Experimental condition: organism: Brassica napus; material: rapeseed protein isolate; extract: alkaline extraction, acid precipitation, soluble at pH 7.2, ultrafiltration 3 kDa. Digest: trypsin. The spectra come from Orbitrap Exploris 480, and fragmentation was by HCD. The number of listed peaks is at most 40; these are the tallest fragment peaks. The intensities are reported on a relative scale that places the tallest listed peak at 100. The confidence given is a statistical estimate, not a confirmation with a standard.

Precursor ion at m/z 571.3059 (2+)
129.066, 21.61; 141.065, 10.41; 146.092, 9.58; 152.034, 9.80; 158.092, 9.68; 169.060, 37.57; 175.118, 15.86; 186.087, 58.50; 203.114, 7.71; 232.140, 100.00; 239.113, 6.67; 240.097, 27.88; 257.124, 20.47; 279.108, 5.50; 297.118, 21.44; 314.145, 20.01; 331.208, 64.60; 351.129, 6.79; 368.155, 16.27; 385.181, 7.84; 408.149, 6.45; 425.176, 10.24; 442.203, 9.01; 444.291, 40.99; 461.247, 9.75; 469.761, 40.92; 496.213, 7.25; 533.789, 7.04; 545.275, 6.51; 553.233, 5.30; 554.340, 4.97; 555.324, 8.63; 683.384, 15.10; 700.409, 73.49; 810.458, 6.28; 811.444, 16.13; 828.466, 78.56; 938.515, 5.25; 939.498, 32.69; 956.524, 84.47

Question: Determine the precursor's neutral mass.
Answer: In daltons, 1140.597, from (m/z − 1.00728) × 2.

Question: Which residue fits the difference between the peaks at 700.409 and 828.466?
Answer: It works out to 128.057, which fits glutamine (Q) (residue mass 128.059).

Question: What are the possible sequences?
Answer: GQQQQQIVGR
Probability correct: 99%

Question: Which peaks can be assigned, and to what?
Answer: [(232.140, "y2+"), (956.524, "y8+"), (828.466, "y7+"), (700.409, "y6+"), (331.208, "y3+"), (186.087, "b2+"), (444.291, "y4+"), (169.060, "b2-NH3+"), (939.498, "y8-NH3+"), (297.118, "b3-NH3+"), (257.124, "QQ internal"), (314.145, "b3+"), (811.444, "y7-NH3+"), (175.118, "y1+"), (683.384, "y6-NH3+"), (425.176, "b4-NH3+"), (158.092, "a2+"), (442.203, "b4+"), (555.324, "y5-NH3+"), (385.181, "QQQ internal"), (553.233, "b5-NH3+")]

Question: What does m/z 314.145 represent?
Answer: That's b3+ at m/z 314.145, in other words the first 3 residues (GQQ), charge 1+.

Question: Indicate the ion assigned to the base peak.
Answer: m/z 232.140 is y2+: the last 2 residues (GR), charge 1+.

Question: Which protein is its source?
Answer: BnaC01g19310D protein (BnaC01g19310D, A0A078GVU3, Brassica napus), residues 140 to 149.